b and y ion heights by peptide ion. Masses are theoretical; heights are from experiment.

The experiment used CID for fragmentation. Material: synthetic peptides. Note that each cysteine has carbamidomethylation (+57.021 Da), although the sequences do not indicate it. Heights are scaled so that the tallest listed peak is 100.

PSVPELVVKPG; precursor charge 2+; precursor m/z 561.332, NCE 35
1024.604, 3% [y10] / 949.572, 39% [b9] / 937.572, 8% [y9] /
838.503, 100% [y8] / 821.477, 21% [b8] / 741.451, 3% [y7] /
722.408, 8% [b7] / 623.340, 6% [b6] / 612.408, 6% [y6] /
523.816, 28% [b10(2+)] / 512.805, 5% [y10(2+)] / 510.256, 10% [b5] /
499.324, 7% [y5] / 475.289, 5% [b9(2+)] / 469.289, 15% [y9(2+)] /
419.755, 10% [y8(2+)] / 400.255, 5% [y4] / 381.213, 1% [b4] /
371.229, 2% [y7(2+)] / 301.187, 13% [y3] / 284.160, 14% [b3] /
185.092, 4% [b2] / 173.092, 11% [y2]

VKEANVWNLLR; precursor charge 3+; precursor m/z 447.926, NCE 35
827.441, 4% [b7] / 701.409, 32% [y5] / 641.362, 39% [b6] /
621.851, 4% [y10(2+)] / 584.330, 3% [b10(2+)] / 557.804, 6% [y9(2+)] /
542.293, 10% [b5] / 527.788, 13% [b9(2+)] / 515.330, 100% [y4] /
471.246, 11% [b8(2+)] / 457.764, 4% [y7(2+)] / 428.250, 5% [b4] /
414.224, 50% [b7(2+)] / 401.287, 32% [y3] / 400.742, 44% [y6(2+)] /
357.213, 2% [b3] / 351.208, 27% [y5(2+)] / 321.184, 21% [b6(2+)] /
288.203, 19% [y2] / 271.650, 1% [b5(2+)] / 258.169, 5% [y4(2+)] /
228.171, 6% [b2] / 214.629, 1% [b4(2+)] / 175.119, 3% [y1]

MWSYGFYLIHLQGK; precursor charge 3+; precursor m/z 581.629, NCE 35
808.504, 1% [y7] / 806.420, 35% [y13(2+)] / 798.887, 6% [b13(2+)] /
713.380, 100% [y12(2+)] / 695.420, 2% [y6] / 669.864, 11% [y11(2+)] /
588.332, 3% [y10(2+)] / 568.222, 1% [b4] / 559.821, 5% [y9(2+)] /
445.277, 1% [y4] / 405.159, 2% [b3] / 318.127, 13% [b2] /
291.672, 2% [y5(2+)]

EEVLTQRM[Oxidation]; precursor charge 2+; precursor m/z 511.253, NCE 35
856.452, 5% [b7] / 763.413, 16% [y6] / 700.351, 1% [b6] /
664.345, 42% [y5] / 572.293, 3% [b5] / 551.261, 100% [y4] /
471.245, 8% [b4] / 450.213, 39% [y3] / 446.731, 7% [y7(2+)] /
428.730, 2% [b7(2+)] / 382.210, 12% [y6(2+)] / 358.161, 10% [b3] /
332.676, 9% [y5(2+)] / 322.154, 19% [y2] / 276.134, 1% [y4(2+)] /
259.092, 8% [b2] / 166.053, 3% [y1]

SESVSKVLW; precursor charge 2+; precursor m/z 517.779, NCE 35
830.462, 100% [b8] / 818.477, 93% [y7] / 731.445, 16% [y6] /
717.378, 24% [b7] / 632.377, 46% [y5] / 618.309, 6% [b6] /
545.345, 9% [y4] / 490.214, 7% [b5] / 474.263, 2% [y8(2+)] /
417.250, 4% [y3] / 415.735, 5% [b8(2+)] / 409.742, 3% [y7(2+)] /
403.182, 6% [b4] / 318.181, 21% [y2] / 304.114, 8% [b3] /
217.082, 40% [b2] / 205.097, 49% [y1]

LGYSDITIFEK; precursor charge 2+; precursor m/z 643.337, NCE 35
1172.583, 31% [y10] / 1139.562, 7% [b10] / 1115.562, 32% [y9] /
1010.519, 6% [b9] / 952.499, 100% [y8] / 865.467, 67% [y7] /
863.451, 14% [b8] / 750.440, 51% [y6] / 649.319, 7% [b6] /
637.356, 35% [y5] / 586.795, 2% [y10(2+)] / 558.285, 82% [y9(2+)] /
536.308, 51% [y4] / 423.224, 65% [y3] / 421.208, 9% [b4] /
334.176, 14% [b3] / 276.155, 9% [y2]

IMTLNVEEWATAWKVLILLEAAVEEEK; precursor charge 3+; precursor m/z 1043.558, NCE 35
1999.072, 3% [b17] / 1885.988, 5% [b16] / 1772.904, 2% [b15] /
1770.005, 2% [y15] / 1673.836, 2% [b14] / 1545.741, 8% [b13] /
1508.291, 2% [y26(2+)] / 1491.780, 36% [b26(2+)] / 1455.830, 5% [y13] /
1442.771, 46% [y25(2+)] / 1427.259, 8% [b25(2+)] / 1392.247, 25% [y24(2+)] /
1362.738, 62% [b24(2+)] / 1359.661, 6% [b12] / 1356.762, 18% [y12] /
1335.705, 32% [y23(2+)] / 1298.216, 85% [b23(2+)] / 1288.624, 9% [b11] /
1278.683, 7% [y22(2+)] / 1248.682, 89% [b22(2+)] / 1243.678, 36% [y11] /
1229.149, 12% [y21(2+)] / 1213.164, 53% [b21(2+)] / 1187.577, 7% [b10] /
1177.645, 48% [b20(2+)] / 1164.628, 5% [y20(2+)] / 1130.594, 44% [y10] /
1116.539, 4% [b9] / 1113.124, 27% [b19(2+)] / 1100.107, 15% [y19(2+)] /
1056.582, 43% [b18(2+)] / 1017.510, 81% [y9] / 1007.067, 19% [y18(2+)] /
1000.040, 33% [b17(2+)] / 971.548, 10% [y17(2+)] / 943.498, 43% [b16(2+)] /
930.460, 8% [b8] / 921.025, 17% [y16(2+)] / 904.426, 100% [y8] /
886.956, 24% [b15(2+)] / 885.506, 9% [y15(2+)] / 837.421, 7% [b14(2+)] /
801.417, 1% [b7] / 792.466, 10% [y14(2+)] / 775.383, 80% [y7] /
728.419, 1% [y13(2+)] / 704.346, 82% [y6] / 678.885, 2% [y12(2+)] /
672.375, 4% [b6] / 633.309, 62% [y5] / 622.343, 2% [y11(2+)] /
573.307, 2% [b5] / 565.801, 2% [y10(2+)] / 534.241, 52% [y4] /
405.198, 19% [y3] / 388.195, 3% [y7(2+)] / 346.180, 1% [b3]

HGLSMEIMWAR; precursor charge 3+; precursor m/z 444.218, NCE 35
899.411, 4% [b8] / 805.403, 1% [y6] / 768.371, 49% [b7] /
676.360, 14% [y5] / 655.287, 62% [b6] / 578.768, 7% [b10(2+)] /
563.276, 66% [y4] / 543.249, 13% [b9(2+)] / 526.244, 31% [b5] /
450.209, 15% [b8(2+)] / 432.235, 100% [y3] / 403.205, 6% [y6(2+)] /
395.204, 4% [b4] / 384.689, 47% [b7(2+)] / 338.684, 33% [y5(2+)] /
328.147, 14% [b6(2+)] / 282.142, 31% [y4(2+)] / 263.626, 1% [b5(2+)] /
246.156, 15% [y2] / 216.621, 6% [y3(2+)] / 175.119, 2% [y1]

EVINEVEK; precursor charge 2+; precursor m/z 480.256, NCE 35
813.399, 4% [b7] / 731.393, 29% [y6] / 618.309, 100% [y5] /
504.266, 27% [y4] / 456.245, 2% [b4] / 375.224, 17% [y3] /
366.200, 68% [y6(2+)] / 342.202, 2% [b3] / 276.155, 15% [y2] /
229.118, 7% [b2] / 147.113, 12% [y1]

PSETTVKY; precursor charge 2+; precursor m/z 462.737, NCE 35
827.415, 57% [y7] / 743.393, 36% [b7] / 740.383, 57% [y6] /
615.298, 67% [b6] / 611.340, 100% [y5] / 516.230, 14% [b5] /
510.292, 17% [y4] / 415.182, 29% [b4] / 414.211, 13% [y7(2+)] /
409.245, 29% [y3] / 372.200, 14% [b7(2+)] / 370.695, 20% [y6(2+)] /
314.135, 19% [b3] / 310.176, 49% [y2] / 306.174, 1% [y5(2+)] /
185.092, 20% [b2] / 182.081, 30% [y1]

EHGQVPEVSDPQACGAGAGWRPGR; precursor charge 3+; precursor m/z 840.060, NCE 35
1440.691, 1% [y14] / 1126.535, 21% [y22(2+)] / 1098.024, 4% [y21(2+)] /
1078.480, 4% [b10] / 1033.995, 13% [y20(2+)] / 984.512, 100% [y10] /
963.453, 1% [b9] / 935.934, 2% [y18(2+)] / 871.413, 4% [y17(2+)] /
831.862, 4% [b16(2+)] / 821.879, 4% [y16(2+)] / 799.432, 2% [y7] /
796.344, 3% [b15(2+)] / 778.363, 2% [y15(2+)] / 777.353, 1% [b7] /
767.833, 2% [b14(2+)] / 720.849, 47% [y14(2+)] / 551.257, 6% [b5] /
452.189, 1% [b4] / 267.109, 1% [b2]

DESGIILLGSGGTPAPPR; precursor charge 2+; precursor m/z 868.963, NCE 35
1465.753, 1% [b16] / 1368.701, 74% [b15] / 1297.663, 1% [b14] /
1235.711, 16% [y13] / 1200.611, 53% [b13] / 1122.627, 22% [y12] /
1099.563, 21% [b12] / 1042.542, 9% [b11] / 1009.543, 32% [y11] /
985.520, 28% [b10] / 898.488, 19% [b9] / 896.458, 100% [y10] /
841.467, 68% [b8] / 839.437, 27% [y9] / 752.405, 39% [y8] /
746.928, 2% [y16(2+)] / 728.383, 22% [b7] / 695.383, 17% [y7] /
638.362, 24% [y6] / 618.359, 1% [y13(2+)] / 615.298, 9% [b6] /
537.314, 58% [y5] / 502.214, 6% [b5] / 440.262, 1% [y4] /
369.224, 59% [y3]

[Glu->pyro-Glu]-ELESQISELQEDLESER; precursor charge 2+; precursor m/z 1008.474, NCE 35
1841.829, 2% [b16] / 1712.786, 3% [b15] / 1625.754, 23% [b14] /
1496.712, 15% [b13] / 1447.691, 13% [y12] / 1383.627, 7% [b12] /
1334.607, 80% [y11] / 1268.600, 28% [b11] / 1247.575, 19% [y10] /
1139.558, 4% [b10] / 1118.532, 63% [y9] / 1011.499, 7% [b9] /
898.415, 5% [b8] / 896.416, 4% [y15(2+)] / 877.390, 42% [y7] /
831.894, 22% [y14(2+)] / 788.378, 6% [y13(2+)] / 769.373, 10% [b7] /
748.347, 42% [y6] / 682.341, 100% [b6] / 633.320, 15% [y5] /
569.257, 28% [b5] / 520.236, 18% [y4] / 441.198, 6% [b4] /
391.194, 24% [y3] / 354.166, 8% [b3] / 304.162, 1% [y2]

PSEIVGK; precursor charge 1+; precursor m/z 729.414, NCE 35
632.361, 7% [y6] / 583.309, 18% [b6] / 545.329, 12% [y5] /
526.287, 84% [b5] / 427.219, 100% [b4] / 416.287, 27% [y4] /
314.135, 45% [b3] / 303.203, 36% [y3]